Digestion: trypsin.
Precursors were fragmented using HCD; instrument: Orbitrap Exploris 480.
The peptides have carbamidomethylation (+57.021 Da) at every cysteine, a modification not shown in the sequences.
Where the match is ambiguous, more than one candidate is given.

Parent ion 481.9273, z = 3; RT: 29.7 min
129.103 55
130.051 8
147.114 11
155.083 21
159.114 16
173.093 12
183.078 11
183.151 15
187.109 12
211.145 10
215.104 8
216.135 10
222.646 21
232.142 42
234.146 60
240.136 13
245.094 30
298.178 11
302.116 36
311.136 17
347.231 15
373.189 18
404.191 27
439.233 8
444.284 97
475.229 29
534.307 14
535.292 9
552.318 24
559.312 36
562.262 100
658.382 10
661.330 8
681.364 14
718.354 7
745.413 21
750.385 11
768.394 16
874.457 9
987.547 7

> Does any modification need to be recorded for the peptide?
No reportable modification.

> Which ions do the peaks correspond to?
y1 = 147.114, y2 = 234.146, y3 = 347.231, y4 = 444.284, y4(2+) = 222.646, y5 = 559.312, y6 = 658.382, y7 = 745.413, y8 = 874.457, y9 = 987.547, y1-18 = 129.103, y2-18 = 216.135, b2-18 = 183.078, b3-18 = 311.136, b4-18 = 439.233, b5-18 = 552.318, b6-18 = 681.364, b7-18 = 768.394, a2 = 173.093, internal-SV-28 = 159.114, internal-PI-28 = 183.151, internal-SV = 187.109, internal-PI = 211.145, internal-VD = 215.104, internal-PIS = 298.178

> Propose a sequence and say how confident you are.
EAQKLESVDPISK
Confidence in the match: 99%

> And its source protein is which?
Transcription initiation factor TFIID subunit 6 (LOC113492730, A0A7E5VCY3), residues 153 to 165.